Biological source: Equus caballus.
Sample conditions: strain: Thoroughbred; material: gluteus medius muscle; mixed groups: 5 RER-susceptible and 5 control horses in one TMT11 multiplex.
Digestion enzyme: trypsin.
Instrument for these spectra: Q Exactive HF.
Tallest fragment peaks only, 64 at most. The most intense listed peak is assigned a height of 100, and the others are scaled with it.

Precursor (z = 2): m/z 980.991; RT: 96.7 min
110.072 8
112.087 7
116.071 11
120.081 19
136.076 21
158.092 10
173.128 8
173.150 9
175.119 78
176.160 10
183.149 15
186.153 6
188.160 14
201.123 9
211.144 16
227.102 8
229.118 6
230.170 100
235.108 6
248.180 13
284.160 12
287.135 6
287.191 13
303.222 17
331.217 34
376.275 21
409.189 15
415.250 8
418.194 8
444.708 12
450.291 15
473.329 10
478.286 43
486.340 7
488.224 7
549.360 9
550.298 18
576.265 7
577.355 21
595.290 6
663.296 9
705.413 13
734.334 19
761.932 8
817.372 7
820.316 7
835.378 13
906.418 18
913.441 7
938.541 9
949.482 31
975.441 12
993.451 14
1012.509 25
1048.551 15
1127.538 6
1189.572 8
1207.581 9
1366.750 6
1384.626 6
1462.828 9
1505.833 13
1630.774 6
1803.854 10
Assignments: 175.119 is y1+ +R, 550.298 is y4+ +FVE, 913.441 is y7+ +YAE, 1012.509 is y8+ +V, 1127.538 is y9+ +D, 1384.626 is y11+ +QE, 1630.774 is y13+ +FV, 331.217 is b1+ +(+229.16)-T, 478.286 is b2+ +F, 577.355 is b3+ +V, 705.413 is b4+ +Q, 949.482 is b6+ +ED, 1048.551 is b7+ +V, 158.092 is y1-NH3+, 287.135 is y2-NH3+, 303.222 is a1+, 450.291 is a2+, 549.360 is a3+, 201.123 is VE-CO internal, 229.118 is VE internal, 235.108 is YA internal, 112.087 is imm(R-NH3), 120.081 is imm(F), 136.076 is imm(Y), 230.170 is whole tag
Candidate peptides:
#1 (+229.16)-TFVQEDVYAEFVER: 99%
Modified residues: a TMT 6/10/11-plex tag on the N-terminus
Molecular formula: C87[13C]4H134N19[15N]O28
Calculated monoisotopic mass: 1959.9781 Da
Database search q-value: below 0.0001
Protein match: Aldehyde dehydrogenase, mitochondrial (ALDH2, P12762)
Protein positions: 308-321
Protein's organism: Equus caballus
Neutral mass: 1959.967 Da
Residues the ladder does not order: Y8-E10, F11-E13